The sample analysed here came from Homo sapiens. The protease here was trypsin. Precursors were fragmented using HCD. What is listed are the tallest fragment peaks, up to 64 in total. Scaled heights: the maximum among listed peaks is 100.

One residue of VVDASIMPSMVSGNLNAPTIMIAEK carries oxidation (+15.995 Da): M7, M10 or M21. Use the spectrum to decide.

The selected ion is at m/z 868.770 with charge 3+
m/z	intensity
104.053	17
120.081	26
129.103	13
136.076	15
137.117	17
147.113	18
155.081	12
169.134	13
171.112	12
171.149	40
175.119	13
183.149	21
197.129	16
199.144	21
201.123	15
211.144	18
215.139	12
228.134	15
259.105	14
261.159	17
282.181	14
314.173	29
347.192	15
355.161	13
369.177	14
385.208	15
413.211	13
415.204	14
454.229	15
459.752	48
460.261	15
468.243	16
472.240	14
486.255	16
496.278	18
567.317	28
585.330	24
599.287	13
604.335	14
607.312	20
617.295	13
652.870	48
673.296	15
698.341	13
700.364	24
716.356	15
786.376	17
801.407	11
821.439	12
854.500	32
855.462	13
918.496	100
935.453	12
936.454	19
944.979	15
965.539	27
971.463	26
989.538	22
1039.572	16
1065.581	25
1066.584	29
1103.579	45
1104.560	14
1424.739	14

The modified site is M21, giving VVDASIMPSMVSGNLNAPTIM[+15.9949]IAEK. The assignment to M21 agrees with y8 2+ at 459.752, y8 at 918.496 and y10 at 1103.579, while the assignment to M10 does not. What is seen for y8 2+ at 459.752, y8 at 918.496 and y10 at 1103.579 fits M21 and does not fit M7.

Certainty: secure
Explained peaks:
147.113  y1
347.192  y3
607.312  y5
821.439  y7
918.496  y8
459.752  y8 2+
989.538  y9
1103.579  y10
944.979  y18 2+
199.144  b2
314.173  b3
385.208  b4
472.240  b5
585.330  b6
129.103  y1-H2O
854.500  y8-CH4SO
1039.572  y10-CH4SO
454.229  b5-H2O
567.317  b6-H2O
171.149  a2
197.129  TI-H2O internal
201.123  SI internal
215.139  TI internal
228.134  NL internal
259.105  SGN internal
413.211  NLNA internal
415.204  PSMV internal
104.053  imm(M)